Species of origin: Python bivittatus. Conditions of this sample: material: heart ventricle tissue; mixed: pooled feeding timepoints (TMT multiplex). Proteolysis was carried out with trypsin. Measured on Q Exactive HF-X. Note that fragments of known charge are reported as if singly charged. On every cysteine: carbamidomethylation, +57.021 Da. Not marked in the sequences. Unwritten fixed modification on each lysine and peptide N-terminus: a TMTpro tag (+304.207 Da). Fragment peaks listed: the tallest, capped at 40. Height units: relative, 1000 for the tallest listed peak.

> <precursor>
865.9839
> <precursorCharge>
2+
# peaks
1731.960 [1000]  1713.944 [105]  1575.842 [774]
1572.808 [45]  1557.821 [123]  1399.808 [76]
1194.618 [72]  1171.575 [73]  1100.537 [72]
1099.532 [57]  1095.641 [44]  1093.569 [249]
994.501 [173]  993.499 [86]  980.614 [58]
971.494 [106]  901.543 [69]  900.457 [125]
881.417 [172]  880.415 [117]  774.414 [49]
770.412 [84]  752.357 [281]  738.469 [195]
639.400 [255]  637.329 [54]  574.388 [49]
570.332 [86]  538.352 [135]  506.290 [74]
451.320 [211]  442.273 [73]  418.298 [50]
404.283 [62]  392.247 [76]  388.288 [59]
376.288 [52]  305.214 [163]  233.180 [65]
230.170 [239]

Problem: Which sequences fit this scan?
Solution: SNMDQIVTSK
Probability: 99%
Next best: none found

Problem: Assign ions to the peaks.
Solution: 451.32 y1+ +K, 538.35 y2+ +S, 639.40 y3+ +T, 738.47 y4+ +V, 392.25 b1+ +S, 506.29 b2+ +N, 637.33 b3+ +M, 752.36 b4+ +D, 880.42 b5+ +Q, 993.50 b6+ +I, 305.21 intact tag

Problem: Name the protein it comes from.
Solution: Protein Niban (FAM129A, A0A9F2R2V3), residues 311 to 320.

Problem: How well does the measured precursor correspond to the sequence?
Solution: Calc. m/z 865.9838, error +0.2 ppm.

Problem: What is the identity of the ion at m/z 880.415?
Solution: The peak at m/z 880.415 is b5+: the first 5 residues (SNMDQ), charge 1+.